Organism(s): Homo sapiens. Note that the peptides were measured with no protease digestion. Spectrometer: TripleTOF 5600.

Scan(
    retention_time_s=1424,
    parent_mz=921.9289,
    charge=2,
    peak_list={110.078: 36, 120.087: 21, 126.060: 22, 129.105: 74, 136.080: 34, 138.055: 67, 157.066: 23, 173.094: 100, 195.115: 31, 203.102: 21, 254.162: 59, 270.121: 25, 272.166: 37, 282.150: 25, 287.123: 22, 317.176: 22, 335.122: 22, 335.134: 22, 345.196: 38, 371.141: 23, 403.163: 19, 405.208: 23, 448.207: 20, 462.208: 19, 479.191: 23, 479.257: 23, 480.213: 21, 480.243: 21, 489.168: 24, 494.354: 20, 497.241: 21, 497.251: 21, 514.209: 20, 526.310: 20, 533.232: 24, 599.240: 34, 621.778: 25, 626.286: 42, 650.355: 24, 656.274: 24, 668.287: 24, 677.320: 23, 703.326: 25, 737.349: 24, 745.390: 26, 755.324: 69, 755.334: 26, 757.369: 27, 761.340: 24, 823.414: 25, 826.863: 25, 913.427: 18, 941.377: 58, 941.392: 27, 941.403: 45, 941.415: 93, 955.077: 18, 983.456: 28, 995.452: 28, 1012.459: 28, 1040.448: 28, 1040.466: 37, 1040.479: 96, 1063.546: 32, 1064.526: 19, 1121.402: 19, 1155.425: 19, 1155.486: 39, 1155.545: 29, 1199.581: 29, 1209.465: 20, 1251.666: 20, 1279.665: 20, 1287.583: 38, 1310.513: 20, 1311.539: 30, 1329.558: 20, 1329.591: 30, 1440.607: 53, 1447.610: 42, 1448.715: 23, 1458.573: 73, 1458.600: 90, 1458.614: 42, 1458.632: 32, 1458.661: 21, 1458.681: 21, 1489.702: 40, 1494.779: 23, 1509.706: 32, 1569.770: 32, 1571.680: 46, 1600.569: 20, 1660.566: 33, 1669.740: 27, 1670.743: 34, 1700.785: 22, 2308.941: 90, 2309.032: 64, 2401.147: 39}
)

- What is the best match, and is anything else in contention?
  1) RPGGEEEWVDSSELVPG 99%

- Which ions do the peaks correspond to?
  173.094: y2, 254.162: b2, 497.251: b5, 626.286: b6, 755.334: b7, 941.415: b8, 1040.479: b9, 1155.486: b10, 621.778: b11^2, 1329.558: b12, 1458.614: b13, 1571.680: b14, 1670.743: b15, 1199.581: y11-H2O, 480.213: b5-NH3, 462.208: b8-H2O^2, 1311.539: b12-H2O, 656.274: b12-H2O^2, 1440.607: b13-H2O, 913.427: precursor-NH3^2